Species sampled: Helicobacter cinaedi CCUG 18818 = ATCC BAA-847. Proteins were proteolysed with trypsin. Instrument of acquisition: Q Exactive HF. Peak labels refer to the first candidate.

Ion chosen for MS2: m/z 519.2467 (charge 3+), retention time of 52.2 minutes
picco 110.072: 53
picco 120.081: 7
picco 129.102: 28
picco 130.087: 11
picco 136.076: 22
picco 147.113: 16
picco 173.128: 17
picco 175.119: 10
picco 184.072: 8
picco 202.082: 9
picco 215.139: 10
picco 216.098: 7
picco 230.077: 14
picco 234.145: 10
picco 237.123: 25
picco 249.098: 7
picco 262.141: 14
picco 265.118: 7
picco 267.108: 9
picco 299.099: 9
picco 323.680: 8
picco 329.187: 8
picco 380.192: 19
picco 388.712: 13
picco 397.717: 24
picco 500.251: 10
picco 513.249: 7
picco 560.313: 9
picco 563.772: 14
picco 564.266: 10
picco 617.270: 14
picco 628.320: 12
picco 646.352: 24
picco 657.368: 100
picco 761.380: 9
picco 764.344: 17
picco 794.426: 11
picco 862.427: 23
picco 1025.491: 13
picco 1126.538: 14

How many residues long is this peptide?
13 residues long.

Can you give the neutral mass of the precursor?
Neutral mass: 1554.718 Da; formula: (m/z − 1.00728) × 3.

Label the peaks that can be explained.
* 147.113 = y1 +K
* 262.141 = y2 +D
* 646.352 = y5 +IRD
* 323.680 = y5²⁺
* 761.380 = y6 +D
* 862.427 = y7 +T
* 1025.491 = y8 +Y
* 513.249 = y8²⁺
* 1126.538 = y9 +T
* 563.772 = y9²⁺
* 230.077 = b2 +ND
* 129.102 = y1-H2O
* 130.087 = y1-NH3
* 299.099 = b3-H2O
* 202.082 = a2
* 136.076 = imm Y

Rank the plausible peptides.
NDSITYTDIRDDK
Confidence: 0.99
Lower-ranked matches: none in contention

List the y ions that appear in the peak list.
y1, y2, y5, y6, y7, y8 and y9.

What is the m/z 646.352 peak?
The identity of the m/z 646.352 peak is y5: the last 5 residues (IRDDK), charge 1+.

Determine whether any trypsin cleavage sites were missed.
n = 1; after R10.